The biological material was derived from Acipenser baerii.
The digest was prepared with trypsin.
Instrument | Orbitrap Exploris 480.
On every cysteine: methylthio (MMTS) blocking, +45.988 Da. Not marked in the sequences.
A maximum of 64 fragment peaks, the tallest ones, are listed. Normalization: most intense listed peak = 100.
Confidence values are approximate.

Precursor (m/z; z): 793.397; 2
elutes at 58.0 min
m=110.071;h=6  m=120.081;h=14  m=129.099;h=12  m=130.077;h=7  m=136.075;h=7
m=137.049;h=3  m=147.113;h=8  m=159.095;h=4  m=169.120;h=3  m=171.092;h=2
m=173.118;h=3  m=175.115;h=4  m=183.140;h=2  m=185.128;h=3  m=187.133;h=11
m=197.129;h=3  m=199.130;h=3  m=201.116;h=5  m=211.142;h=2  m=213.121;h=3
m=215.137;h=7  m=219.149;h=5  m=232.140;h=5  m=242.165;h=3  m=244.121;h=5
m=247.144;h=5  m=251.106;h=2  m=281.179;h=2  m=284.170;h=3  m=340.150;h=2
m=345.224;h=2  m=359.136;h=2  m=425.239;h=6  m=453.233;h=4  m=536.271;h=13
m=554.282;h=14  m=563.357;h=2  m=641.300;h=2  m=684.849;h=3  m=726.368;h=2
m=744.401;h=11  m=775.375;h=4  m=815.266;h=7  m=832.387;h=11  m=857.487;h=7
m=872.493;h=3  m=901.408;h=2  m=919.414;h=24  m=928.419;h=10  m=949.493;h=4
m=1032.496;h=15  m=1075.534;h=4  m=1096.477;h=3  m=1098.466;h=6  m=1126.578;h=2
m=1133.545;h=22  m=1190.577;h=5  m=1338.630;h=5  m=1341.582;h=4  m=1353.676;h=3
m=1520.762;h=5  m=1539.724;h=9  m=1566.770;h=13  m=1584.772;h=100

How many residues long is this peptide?
Its length is 14 residues.

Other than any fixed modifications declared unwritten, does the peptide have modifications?
Yes, report cyclisation to pyroglutamate on the N-terminus.

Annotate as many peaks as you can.
y(1) at 147.113; y(2) at 284.170; y(7) at 832.387; y(8) at 919.414; y(9) at 1032.496; y(10) at 1133.545; b(3) at 340.150; b(4) at 453.233; b(5) at 554.282; y(8)-18 at 901.408; b(5)-18 at 536.271; a(2) at 197.129; a(4) at 425.239; imm H at 110.071

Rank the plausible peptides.
[Gln->pyro-Glu]-QIDITLSSAQCIHK, 90%
Apparently also in the isolation window: VFFDM[Oxidation]AIDGQVIGR (2+, m/z 792.40): y(2) at 232.140; b(2) at 247.144; y(3) at 345.224; y(7) at 744.401; y(8) at 857.487; y(11) at 1190.577